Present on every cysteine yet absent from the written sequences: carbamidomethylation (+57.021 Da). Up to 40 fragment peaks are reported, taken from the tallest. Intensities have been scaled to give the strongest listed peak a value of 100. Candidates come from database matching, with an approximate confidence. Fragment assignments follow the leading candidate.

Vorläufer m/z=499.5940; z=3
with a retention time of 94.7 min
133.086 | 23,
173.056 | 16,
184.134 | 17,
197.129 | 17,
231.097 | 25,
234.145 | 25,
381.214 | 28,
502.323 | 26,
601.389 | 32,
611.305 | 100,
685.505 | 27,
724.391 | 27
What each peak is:
b2: 173.056
int(TE): 231.097
y2: 234.145
y3: 381.214
y5: 611.305
y6: 724.391
Peptide call: DGICTLLITEFSK 90%
Calculated mass: 1495.7592 Da; Mass error: +0.6 ppm; Explained intensity: 61%; Cleavages seen: 5 of 12; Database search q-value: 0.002; Organism: Mus musculus; Precursor neutral mass: 1495.760 Da

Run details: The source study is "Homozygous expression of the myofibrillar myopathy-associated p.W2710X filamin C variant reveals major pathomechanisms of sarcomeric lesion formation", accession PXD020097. The origin of the sample is Mus musculus. Sample conditions: material: soleus muscle fiber sarcoplasm, laser-microdissected; extract: tryptic digest. The enzyme used for digestion was trypsin. The measurements were made on Q Exactive.